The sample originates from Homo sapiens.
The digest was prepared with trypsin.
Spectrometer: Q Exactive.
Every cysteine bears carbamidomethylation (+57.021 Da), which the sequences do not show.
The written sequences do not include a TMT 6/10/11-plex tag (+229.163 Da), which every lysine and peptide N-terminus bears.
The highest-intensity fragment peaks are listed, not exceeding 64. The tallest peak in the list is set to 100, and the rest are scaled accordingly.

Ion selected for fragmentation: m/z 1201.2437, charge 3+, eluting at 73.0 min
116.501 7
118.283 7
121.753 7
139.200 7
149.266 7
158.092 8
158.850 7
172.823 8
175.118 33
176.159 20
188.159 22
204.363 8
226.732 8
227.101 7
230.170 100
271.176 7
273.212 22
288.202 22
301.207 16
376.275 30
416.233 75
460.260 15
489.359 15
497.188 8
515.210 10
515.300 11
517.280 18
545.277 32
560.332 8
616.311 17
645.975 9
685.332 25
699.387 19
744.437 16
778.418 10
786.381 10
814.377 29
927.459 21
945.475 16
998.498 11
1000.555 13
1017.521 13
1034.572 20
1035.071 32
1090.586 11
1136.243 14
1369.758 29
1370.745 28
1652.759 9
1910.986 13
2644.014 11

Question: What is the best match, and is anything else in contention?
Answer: ADEAS[Phospho]ELACPT[Phospho]PKEDGLAQQQTQLNLR
Assignment confidence: secure, 99%

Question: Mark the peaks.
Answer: 158.092 y1-NH3, 175.118 y1, 230.170 tag ion, 271.176 y2-NH3, 273.212 a1, 288.202 y2, 301.207 b1, 416.233 b2, 517.280 a3, 545.277 b3, 616.311 b4, 685.332 b5-H3PO4, 699.387 int PKED, 744.437 y6, 814.377 b6-H3PO4, 927.459 b7-H3PO4, 998.498 b8-H3PO4, 1000.555 y8, 1034.572 y16++, 1035.071 y16++ isotope, 1369.758 y12

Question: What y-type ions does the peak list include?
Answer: y1, y2, y6, y8, y12 and y16.

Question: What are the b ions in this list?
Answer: b1, b2, b3 and b4.

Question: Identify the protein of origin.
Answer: Fatty acid synthase (FASN, P49327), residues 2194 to 2220.